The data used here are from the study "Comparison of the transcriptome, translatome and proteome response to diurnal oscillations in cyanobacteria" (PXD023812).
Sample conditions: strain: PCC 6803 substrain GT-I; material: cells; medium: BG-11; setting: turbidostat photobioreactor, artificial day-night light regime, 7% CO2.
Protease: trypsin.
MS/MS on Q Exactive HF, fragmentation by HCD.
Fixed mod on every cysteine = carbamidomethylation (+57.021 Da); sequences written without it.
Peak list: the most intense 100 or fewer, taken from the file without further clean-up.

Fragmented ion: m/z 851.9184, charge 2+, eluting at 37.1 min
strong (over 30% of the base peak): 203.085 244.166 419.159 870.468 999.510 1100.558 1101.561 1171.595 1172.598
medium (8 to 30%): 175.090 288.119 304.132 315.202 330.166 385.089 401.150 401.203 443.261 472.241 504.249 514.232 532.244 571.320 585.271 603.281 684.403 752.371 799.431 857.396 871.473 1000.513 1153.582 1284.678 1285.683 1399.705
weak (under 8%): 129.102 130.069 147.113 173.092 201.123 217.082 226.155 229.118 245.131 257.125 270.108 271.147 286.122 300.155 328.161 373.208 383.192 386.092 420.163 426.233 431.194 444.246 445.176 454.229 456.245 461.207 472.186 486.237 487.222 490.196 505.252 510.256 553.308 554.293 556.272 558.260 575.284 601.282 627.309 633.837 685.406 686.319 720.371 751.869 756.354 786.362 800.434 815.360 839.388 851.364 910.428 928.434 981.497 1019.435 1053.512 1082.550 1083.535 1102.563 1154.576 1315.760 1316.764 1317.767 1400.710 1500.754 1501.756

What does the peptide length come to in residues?
It contains 16 residues.

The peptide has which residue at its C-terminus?
K, lysine.

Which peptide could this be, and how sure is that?
MATDLATEADIQQAPK - 0.99

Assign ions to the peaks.
147.113 y1 +K, 244.166 y2 +P, 315.202 y3 +A, 443.261 y4 +Q, 571.320 y5 +Q, 684.403 y6 +I, 799.431 y7 +D, 870.468 y8 +A, 999.510 y9 +E, 1100.558 y10 +T, 1171.595 y11 +A, 1284.678 y12 +L, 1399.705 y13 +D, 1500.754 y14 +T, 203.085 b2 +MA, 304.132 b3 +T, 419.159 b4 +D, 532.244 b5 +L, 603.281 b6 +A, 1019.435 b10, 129.102 y1-H2O, 226.155 y2-H2O, 426.233 y4-NH3, 554.293 y5-NH3, 981.497 y9-H2O, 1082.550 y10-H2O, 1083.535 y10-NH3, 1153.582 y11-H2O, 633.837 y12-H2O²⁺, 286.122 b3-H2O, 401.150 b4-H2O, 514.232 b5-H2O, 585.271 b6-H2O, 686.319 b7-H2O, 815.360 b8-H2O, 175.090 a2, 504.249 a5, 575.284 a6, 173.092 internal-AT, 201.123 internal-DL-CO, 217.082 internal-TD, 229.118 internal-DL, 257.125 internal-QQ, 270.108 internal-ATD-H2O, 288.119 internal-ATD, 300.155 internal-DLA, 328.161 internal-QQA, 330.166 internal-TDL, 401.203 internal-ATDL, 420.163 b4 M+1, 505.252 a5 M+1, 685.406 y6 M+1, 800.434 y7 M+1, 871.473 y8 M+1, 1000.513 y9 M+1, 1101.561 y10 M+1, 1102.563 y10 M+2, 1154.576 y11-H2O M+1, 1172.598 y11 M+1, 1285.683 y12 M+1, 1400.710 y13 M+1, 1501.756 y14 M+1

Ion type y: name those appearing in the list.
y1, y2, y3, y4, y5, y6, y7, y8, y9, y10, y11, y12, y13 and y14.

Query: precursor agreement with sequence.
Since the calculated m/z is 851.9195, the error works out to -1.2 ppm.

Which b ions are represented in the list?
b2, b3, b4, b5, b6 and b10.

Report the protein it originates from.
Translation initiation factor IF-3 (infC, P72874), residues 147 to 162.